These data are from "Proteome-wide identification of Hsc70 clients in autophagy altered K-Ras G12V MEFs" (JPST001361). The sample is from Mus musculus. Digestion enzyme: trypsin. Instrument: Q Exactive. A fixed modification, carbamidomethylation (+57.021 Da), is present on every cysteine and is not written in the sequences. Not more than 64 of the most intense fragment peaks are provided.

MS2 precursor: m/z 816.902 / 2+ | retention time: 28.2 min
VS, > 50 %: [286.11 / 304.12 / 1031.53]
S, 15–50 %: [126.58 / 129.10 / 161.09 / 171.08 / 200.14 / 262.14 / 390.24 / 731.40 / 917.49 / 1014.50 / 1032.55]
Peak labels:
- 262.14: y2
- 390.24: y3
- 731.40: y6
- 917.49: y7
- 1031.53: y8
- 304.12: b3
- 129.10: y1-H2O
- 1014.50: y8-NH3
- 171.08: b2-H2O
- 286.11: b3-H2O
- 161.09: a2
Putative IDs:
#1 TSDANINWNNLKDK: 90%
Modifications: none | Cleavages seen: 6 of 13 | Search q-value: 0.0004 | Organism: Bos taurus | Residues whose order the peaks leave open: T1-D3, A4-I6, N9-L11, D13-K14